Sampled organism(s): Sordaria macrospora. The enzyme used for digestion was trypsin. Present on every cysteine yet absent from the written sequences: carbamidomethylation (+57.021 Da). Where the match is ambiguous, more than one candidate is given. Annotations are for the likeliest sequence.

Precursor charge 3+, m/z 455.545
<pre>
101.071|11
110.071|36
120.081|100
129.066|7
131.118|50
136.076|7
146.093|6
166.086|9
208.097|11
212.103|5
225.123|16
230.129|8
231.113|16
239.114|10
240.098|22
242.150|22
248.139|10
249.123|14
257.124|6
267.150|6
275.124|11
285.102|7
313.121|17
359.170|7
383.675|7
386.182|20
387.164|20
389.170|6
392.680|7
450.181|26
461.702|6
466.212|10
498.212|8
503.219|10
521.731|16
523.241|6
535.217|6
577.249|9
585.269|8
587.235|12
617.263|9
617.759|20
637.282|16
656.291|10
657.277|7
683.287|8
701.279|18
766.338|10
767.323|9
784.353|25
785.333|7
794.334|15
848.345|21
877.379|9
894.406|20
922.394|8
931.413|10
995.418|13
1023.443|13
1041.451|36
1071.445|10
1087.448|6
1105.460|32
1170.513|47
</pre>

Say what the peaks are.
166.086 is y1 +F | 313.121 is y2 +M(ox) | 450.181 is y3 +H | 587.235 is y4 +H | 701.279 is y5 +N | 848.345 is y6 +F | 995.418 is y7 +F | 498.212 is y7^2 | 242.150 is b2 +LQ | 249.123 is y2-CH4SO | 386.182 is y3-CH4SO | 523.241 is y4-CH4SO | 637.282 is y5-CH4SO | 784.353 is y6-CH4SO | 931.413 is y7-CH4SO | 466.212 is y7-CH4SO^2 | 617.759 is y9-NH3^2 | 225.123 is b2-NH3 | 389.170 is NHH internal | 101.071 is imm Q | 110.071 is imm H | 120.081 is imm F

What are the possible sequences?
LQQFFNHHM(ox)F, 99%

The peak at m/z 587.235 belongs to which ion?
m/z 587.235 corresponds to y4, i.e. the last 4 residues (HHMF), charge 1+.

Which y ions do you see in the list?
y1, y2, y3, y4, y5, y6 and y7.